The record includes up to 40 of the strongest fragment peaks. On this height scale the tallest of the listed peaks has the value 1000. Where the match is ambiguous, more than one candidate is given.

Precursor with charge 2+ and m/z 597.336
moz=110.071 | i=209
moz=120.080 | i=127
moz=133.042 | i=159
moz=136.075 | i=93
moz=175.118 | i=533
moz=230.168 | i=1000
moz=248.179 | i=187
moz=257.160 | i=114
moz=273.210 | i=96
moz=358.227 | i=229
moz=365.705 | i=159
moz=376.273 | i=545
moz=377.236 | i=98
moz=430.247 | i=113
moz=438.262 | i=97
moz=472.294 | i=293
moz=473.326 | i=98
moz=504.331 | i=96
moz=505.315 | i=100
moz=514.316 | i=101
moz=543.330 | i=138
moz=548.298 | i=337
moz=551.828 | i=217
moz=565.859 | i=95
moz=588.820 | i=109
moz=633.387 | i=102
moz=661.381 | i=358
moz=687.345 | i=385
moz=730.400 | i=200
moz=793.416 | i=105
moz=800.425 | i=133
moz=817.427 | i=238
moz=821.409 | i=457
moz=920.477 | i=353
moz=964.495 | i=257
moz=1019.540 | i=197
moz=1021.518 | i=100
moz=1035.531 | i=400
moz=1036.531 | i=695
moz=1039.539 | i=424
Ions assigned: 230.168 is tag ion; 175.118 is y1; 821.409 is b5; 661.381 is b4; 920.477 is b6; 548.298 is b3; 817.427 is y7; 1019.540 is b7; 133.042 is Imm-C(cam); 120.080 is Imm-F; 257.160 is y2-17; 588.820 is prec-17^2; 793.416 is a5; 633.387 is a4; 377.236 is b1
Peptide call: (tmt)-FGNIC(cam)VVR (0.99)
Modified residues: a TMT 6/10/11-plex tag on the N-terminus and carbamidomethylation on C5
Molecular formula: C50[13C]4H89N14[15N]O13S
Protein match: Splicing factor 3B subunit 3 (SF3B3, M3WBJ5)
Residues whose order the peaks leave open: G2-N3

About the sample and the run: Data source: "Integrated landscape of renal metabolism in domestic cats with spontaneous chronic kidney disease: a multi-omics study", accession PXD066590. Origin (species): Felis catus. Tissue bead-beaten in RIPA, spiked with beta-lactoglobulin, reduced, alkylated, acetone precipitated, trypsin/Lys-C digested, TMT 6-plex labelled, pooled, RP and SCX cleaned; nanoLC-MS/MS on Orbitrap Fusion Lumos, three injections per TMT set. Sample conditions: material: kidney cortex. Proteolysis was carried out with trypsin. Tandem mass spectra were obtained on Orbitrap Fusion Lumos.